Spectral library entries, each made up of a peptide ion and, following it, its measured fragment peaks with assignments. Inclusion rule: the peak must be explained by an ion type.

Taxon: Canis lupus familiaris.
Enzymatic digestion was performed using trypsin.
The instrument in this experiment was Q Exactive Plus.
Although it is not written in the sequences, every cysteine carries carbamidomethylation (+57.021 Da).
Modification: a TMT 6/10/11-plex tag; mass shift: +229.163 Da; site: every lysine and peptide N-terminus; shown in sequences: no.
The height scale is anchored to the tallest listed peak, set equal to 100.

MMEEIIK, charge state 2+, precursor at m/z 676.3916
104.053 3.2 "immonium M"; 230.170 100.0 "intact tag"; 259.093 3.0 "internal EE"
261.090 3.8 "internal ME"; 333.215 15.8 "a1"; 361.210 29.9 "b1"
376.275 44.9 "y1"; 390.133 7.2 "internal MEE"; 464.257 2.5 "a2"
489.360 20.6 "y2"; 492.252 11.2 "b2"; 593.300 6.2 "a3"
602.443 11.8 "y3"; 621.292 17.3 "b3"; 667.389 3.7 "prec-H2O++"
731.486 7.9 "y4"; 750.336 40.6 "b4"; 835.430 5.3 "a5"
860.527 7.9 "y5"; 863.421 24.1 "b5"; 976.505 9.9 "b6"
991.569 11.9 "y6"
Chance of being right: 99%

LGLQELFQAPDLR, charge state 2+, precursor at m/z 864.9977
101.071 8.2 "immonium Q"; 120.081 28.6 "immonium F"; 158.092 6.5 "y1-NH3"
175.119 29.2 "y1"; 213.087 8.4 "internal PD"; 230.170 64.5 "intact tag"
271.176 7.6 "y2-NH3"; 276.135 3.7 "internal FQ"; 284.123 3.8 "internal APD"
288.203 100.0 "y2"; 315.259 12.4 "a1"; 326.170 3.4 "internal PDL"
343.254 16.3 "b1"; 400.275 14.6 "b2"; 483.257 9.2 "y4-NH3"
485.366 4.8 "a3"; 500.285 5.9 "y4"; 513.362 8.7 "b3"
571.322 4.7 "y5"; 641.420 9.8 "b4"; 742.464 4.1 "a5"
770.461 18.7 "b5"; 846.447 4.8 "y7"; 856.491 3.1 "prec-NH3++"
883.544 12.1 "b6"; 959.528 6.7 "y8"; 1030.610 7.2 "b7"
1088.575 3.8 "y9"; 1158.673 9.2 "b8"; 1216.629 3.2 "y10"
1229.707 6.0 "b9"; 1386.741 11.1 "y12"; 1441.787 10.6 "b11"
Chance of being right: 99%

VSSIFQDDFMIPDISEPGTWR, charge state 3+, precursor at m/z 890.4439
101.071 8.0 "immonium Q"; 104.053 5.3 "immonium M"; 120.081 100.0 "immonium F"
159.092 4.4 "immonium W"; 175.119 9.9 "y1"; 185.092 6.9 "internal PD-CO"
213.087 23.2 "internal PD"; 230.170 21.7 "intact tag"; 244.093 4.3 "internal QD"
256.129 3.4 "internal PGT"; 276.134 12.6 "internal FQ"; 301.244 4.0 "a1"
326.171 5.1 "internal IPD"; 329.238 7.5 "b1"; 359.119 8.3 "internal QDD"
391.161 3.5 "internal FQD"; 416.271 3.8 "b2"; 485.291 2.8 "b3-H2O"
503.303 15.0 "b3"; 506.187 7.7 "internal FQDD"; 579.281 2.9 "y10++"
588.390 6.2 "a4"; 598.382 4.3 "b4-H2O"; 599.293 8.4 "y5-NH3"
616.316 20.7 "y5"; 616.389 36.7 "b4"; 745.358 3.2 "y6"
763.455 21.1 "b5"; 832.393 10.3 "y7"; 945.479 18.3 "y8"
1006.538 4.4 "b7"; 1060.508 4.5 "y9"; 1121.568 32.2 "b8"
1157.558 43.8 "y10"; 1268.637 10.7 "b9"; 1399.678 6.7 "b10"
Chance of being right: 99%